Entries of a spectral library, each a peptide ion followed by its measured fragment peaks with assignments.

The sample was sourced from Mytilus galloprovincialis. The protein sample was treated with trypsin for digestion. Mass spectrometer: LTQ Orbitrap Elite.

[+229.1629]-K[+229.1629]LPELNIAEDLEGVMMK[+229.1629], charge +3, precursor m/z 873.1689
pic 110.071 / 26.8
pic 120.081 / 14.9
pic 125.577 / 9.0
pic 148.124 / 9.6
pic 200.139 / 8.8
pic 230.170 / 59.4 = whole tag
pic 231.497 / 10.0
pic 251.247 / 83.3
pic 255.261 / 96.5
pic 259.274 / 97.4
pic 261.268 / 100.0
pic 283.450 / 9.0
pic 295.618 / 8.7
pic 301.108 / 9.3
pic 311.466 / 8.5
pic 312.775 / 8.7
pic 343.268 / 10.1
pic 376.276 / 41.5 = y1
pic 456.142 / 10.0
pic 488.167 / 10.2
pic 507.315 / 40.6 = y2
pic 507.374 / 10.0
pic 536.857 / 10.3
pic 565.395 / 12.2
pic 584.134 / 10.1
pic 587.427 / 41.6 = b1
pic 597.965 / 10.6
pic 610.479 / 10.9
pic 614.362 / 10.3
pic 616.783 / 14.7
pic 622.293 / 9.6
pic 638.356 / 64.0 = y3
pic 700.511 / 43.6 = b2
pic 712.576 / 10.9
pic 737.422 / 17.3 = y4
pic 771.336 / 11.6
pic 788.432 / 13.0
pic 794.447 / 65.1 = y5
pic 835.127 / 11.7
pic 868.311 / 9.9
pic 888.755 / 10.9
pic 923.485 / 41.6 = y6
pic 924.476 / 17.4
pic 926.603 / 22.5 = b4
pic 1011.699 / 19.6
pic 1018.236 / 12.3
pic 1018.539 / 12.5
pic 1036.565 / 27.8 = y7
pic 1151.596 / 29.7 = y8
pic 1153.738 / 82.0 = b6
pic 1243.955 / 15.7
pic 1254.813 / 15.1
pic 1267.326 / 15.2
pic 1280.627 / 21.5 = y9
pic 1285.760 / 25.0
pic 1292.029 / 12.2
pic 1348.865 / 20.1
pic 1351.664 / 26.3 = y10
pic 1409.197 / 14.8
pic 1537.095 / 16.4
pic 1581.923 / 19.4 = b10
pic 1846.906 / 17.8
pic 1861.530 / 17.4
pic 1864.067 / 19.2 = b13-NH3
P(correct): 99%

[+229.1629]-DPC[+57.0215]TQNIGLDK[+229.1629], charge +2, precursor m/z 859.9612
pic 136.075 / 6.5
pic 160.753 / 5.6
pic 175.156 / 13.5
pic 186.152 / 7.0
pic 188.159 / 10.5
pic 229.166 / 6.3
pic 230.095 / 6.1
pic 230.170 / 83.3 = whole tag
pic 253.241 / 95.4
pic 257.255 / 100.0
pic 258.090 / 10.8
pic 259.261 / 5.0
pic 261.268 / 94.0
pic 273.212 / 26.8
pic 330.269 / 7.3
pic 345.196 / 74.8 = b1
pic 345.711 / 5.5
pic 359.138 / 6.6 = int PC[+57.0215]T
pic 376.163 / 5.7
pic 376.275 / 54.0 = y1
pic 448.779 / 5.1
pic 491.302 / 13.8 = y2
pic 510.588 / 5.8
pic 564.194 / 5.5
pic 571.422 / 5.1
pic 574.283 / 12.1 = a3
pic 584.211 / 5.2
pic 600.143 / 5.4
pic 601.239 / 9.3 = int PC[+57.0215]TQN
pic 602.277 / 7.6 = b3
pic 604.386 / 6.7 = y3
pic 661.409 / 51.0 = y4
pic 675.332 / 8.8 = a4
pic 703.324 / 7.2 = b4
pic 714.320 / 9.6 = int PC[+57.0215]TQNI
pic 774.489 / 8.3 = y5
pic 793.213 / 7.9
pic 806.057 / 5.6
pic 831.383 / 18.3 = b5
pic 888.533 / 27.0 = y6
pic 918.427 / 6.0
pic 945.428 / 30.9 = b6
pic 962.545 / 5.8
pic 968.033 / 6.4
pic 991.871 / 6.2
pic 993.934 / 6.3
pic 999.453 / 8.1
pic 999.570 / 7.5 = y7-NH3
pic 1016.592 / 6.9 = y7
pic 1058.506 / 10.2 = b7
pic 1094.532 / 6.1
pic 1117.630 / 12.2 = y8
pic 1147.323 / 6.4
pic 1217.593 / 11.5
pic 1343.636 / 12.0 = b10
pic 1374.721 / 35.5 = y10
pic 1375.707 / 22.3
pic 1483.041 / 9.4
pic 1486.992 / 6.8
pic 1561.775 / 48.0
pic 1563.779 / 14.8
pic 1570.882 / 9.7
pic 1660.584 / 9.5
pic 1704.173 / 9.2
P(correct): 99%

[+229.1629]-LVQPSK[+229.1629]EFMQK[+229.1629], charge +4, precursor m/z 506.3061
pic 101.070 / 23.6 = imm. Q
pic 102.055 / 6.0 = imm. E
pic 104.053 / 10.2 = imm. M
pic 110.072 / 9.0
pic 120.081 / 41.5 = imm. F
pic 157.098 / 5.0
pic 188.161 / 4.3
pic 203.119 / 3.4
pic 209.093 / 2.9
pic 230.171 / 70.6 = whole tag
pic 231.114 / 2.7
pic 248.181 / 3.4
pic 249.124 / 3.3
pic 251.122 / 4.7
pic 251.248 / 43.2
pic 257.255 / 55.4
pic 259.275 / 60.5
pic 313.245 / 5.1
pic 315.260 / 19.3 = a1
pic 330.272 / 6.6
pic 343.255 / 79.9 = b1
pic 376.276 / 42.0 = y1
pic 393.235 / 3.2
pic 414.328 / 13.8 = a2
pic 427.287 / 3.8
pic 442.323 / 100.0 = b2
pic 455.283 / 2.7
pic 459.350 / 31.7
pic 473.291 / 2.7
pic 486.324 / 3.9 = y2-H2O
pic 487.308 / 21.5 = y2-NH3
pic 504.335 / 55.0 = y2
pic 542.356 / 6.9
pic 542.381 / 7.3
pic 553.295 / 2.9
pic 553.355 / 2.9 = b3-NH3
pic 570.382 / 44.3 = b3
pic 574.342 / 8.5 = int SK[+229.1629]E
pic 584.325 / 3.8
pic 606.381 / 3.3
pic 634.377 / 3.5 = int K[+229.1629]EF
pic 635.375 / 39.2 = y3
pic 643.400 / 4.9
pic 653.382 / 2.8
pic 671.392 / 18.7 = int PSK[+229.1629]E
pic 727.420 / 3.9
pic 782.442 / 13.5 = y4
pic 790.467 / 9.4
pic 818.459 / 2.7 = int PSK[+229.1629]EF
pic 949.496 / 2.9
pic 1077.557 / 3.0
pic 1113.623 / 3.5
pic 1200.658 / 4.9
pic 1240.764 / 4.8 = b7
pic 1295.703 / 7.3
pic 1397.101 / 3.0
pic 1424.532 / 2.9
pic 1520.633 / 2.9
pic 1580.816 / 3.1
pic 1764.095 / 3.6
pic 1909.311 / 3.5
pic 1955.401 / 4.4
pic 1964.608 / 4.1
pic 1987.538 / 3.2
P(correct): 99%